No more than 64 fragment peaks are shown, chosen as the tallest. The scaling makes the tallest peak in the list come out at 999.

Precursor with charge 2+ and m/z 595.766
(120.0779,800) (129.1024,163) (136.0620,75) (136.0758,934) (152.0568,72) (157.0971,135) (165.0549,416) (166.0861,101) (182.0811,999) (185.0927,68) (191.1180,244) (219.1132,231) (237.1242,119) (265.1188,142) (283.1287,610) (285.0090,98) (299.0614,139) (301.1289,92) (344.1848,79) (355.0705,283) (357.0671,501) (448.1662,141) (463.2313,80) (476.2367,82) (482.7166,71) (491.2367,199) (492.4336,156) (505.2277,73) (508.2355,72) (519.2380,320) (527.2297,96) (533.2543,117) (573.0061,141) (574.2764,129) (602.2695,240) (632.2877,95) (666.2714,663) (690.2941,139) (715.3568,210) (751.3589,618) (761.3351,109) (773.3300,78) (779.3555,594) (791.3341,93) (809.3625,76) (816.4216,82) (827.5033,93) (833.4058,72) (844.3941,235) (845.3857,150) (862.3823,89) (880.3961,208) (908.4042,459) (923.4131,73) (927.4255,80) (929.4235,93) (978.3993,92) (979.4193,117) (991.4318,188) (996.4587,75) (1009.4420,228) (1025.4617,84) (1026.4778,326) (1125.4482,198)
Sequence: FAYHM(ox)IETY, probability 0.99
Monoisotopic mass: 1189.5114 Da; Explained intensity: 54%; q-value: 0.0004; Protein: Transmembrane protein 168 (TMEM168, Q9H0V1); Measured neutral mass: 1189.517 Da; Order not fixed by the main ion series: F1-A2
Peaks accounted for:
  182.0811 y1
  283.1287 y2
  809.3625 y6
  219.1132 b2
  519.2380 b4
  666.2714 b5
  779.3555 b6
  908.4042 b7
  1009.4420 b8
  505.2277 b8++
  265.1188 y2-H2O
  791.3341 y6-H2O
  602.2695 b5-CH4SO
  715.3568 b6-CH4SO
  761.3351 b6-H2O
  991.4318 b8-H2O
  191.1180 a2
  751.3589 a6
  301.1289 int. YH
  344.1848 int. IET
  448.1662 int. YHM(ox)
  527.2297 int. HM(ox)IE
  136.0758 imm(Y)

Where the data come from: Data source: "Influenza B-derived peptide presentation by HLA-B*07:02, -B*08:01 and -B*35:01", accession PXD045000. The material is from Homo sapiens. Cryomilled cell lysis, HLA-I immunoaffinity purification with W6/32, acid elution, RP-HPLC fractionation pooled into 9 pools, iRT peptides spiked; DDA LC-MS/MS on Q Exactive Plus. Recorded for this sample: strain: C1R.B*35:01; material: B-lymphoblastoid cells; genotype: transfected with HLA-B*35:01; treatment: uninfected; extract: HLA class I peptides immunopurified with W6/32 antibody; fraction: pool 2. The peptides under study were measured in the absence of a protease digestion step.